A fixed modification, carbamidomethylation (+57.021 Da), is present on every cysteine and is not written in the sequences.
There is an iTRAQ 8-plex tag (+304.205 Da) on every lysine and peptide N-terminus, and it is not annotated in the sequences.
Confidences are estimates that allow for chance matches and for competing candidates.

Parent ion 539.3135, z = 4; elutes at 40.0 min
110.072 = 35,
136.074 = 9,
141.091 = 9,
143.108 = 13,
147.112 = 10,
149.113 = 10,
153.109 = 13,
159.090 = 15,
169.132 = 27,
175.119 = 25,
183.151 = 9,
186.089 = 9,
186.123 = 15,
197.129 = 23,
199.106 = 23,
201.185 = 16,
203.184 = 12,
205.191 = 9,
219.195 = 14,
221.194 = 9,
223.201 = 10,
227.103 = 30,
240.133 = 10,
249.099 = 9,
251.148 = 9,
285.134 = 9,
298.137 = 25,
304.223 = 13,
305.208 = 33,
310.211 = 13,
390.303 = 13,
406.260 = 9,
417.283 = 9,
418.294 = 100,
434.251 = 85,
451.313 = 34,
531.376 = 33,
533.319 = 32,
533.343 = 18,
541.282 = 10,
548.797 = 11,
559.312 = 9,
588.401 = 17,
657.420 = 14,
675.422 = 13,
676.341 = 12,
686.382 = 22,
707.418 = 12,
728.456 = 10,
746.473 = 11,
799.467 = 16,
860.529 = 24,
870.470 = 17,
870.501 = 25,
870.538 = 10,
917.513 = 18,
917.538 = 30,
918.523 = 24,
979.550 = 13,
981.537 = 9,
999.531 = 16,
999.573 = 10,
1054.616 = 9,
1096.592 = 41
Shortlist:
1. LLGSANVVPEALQHFVR (high, 99%)
Modified residues: only the fixed ones
Elemental formula: C91[13C]7H160N27[15N]O26
Monoisotopic mass: 2153.2264 Da
Matched intensity: 40%
Neutral mass: 2153.225 Da
Order not shown by the fragments: Q13-V16
Assigned peaks:
418.294  b1
1096.592  y9
110.072  Imm-H
531.376  b2
175.119  y1
870.501  y7
298.137  internal PEA
860.529  b6
686.382  y5
588.401  b3
999.531  y8
799.467  y6
657.420  b4-H2O
675.422  b4
390.303  a1
676.341  internal PEALQH
746.473  b5
548.797  y9²⁺
541.282  y4-NH3
728.456  b5-H2O
981.537  y8-H2O

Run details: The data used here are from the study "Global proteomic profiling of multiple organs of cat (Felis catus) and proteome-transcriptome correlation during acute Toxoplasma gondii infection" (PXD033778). Sample: Felis catus. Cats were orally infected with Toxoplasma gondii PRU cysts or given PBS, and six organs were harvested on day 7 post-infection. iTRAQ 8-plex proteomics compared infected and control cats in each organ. Recorded for this sample: time: 7 days post-infection. The digestion used trypsin. Note that the instrument was TripleTOF 5600.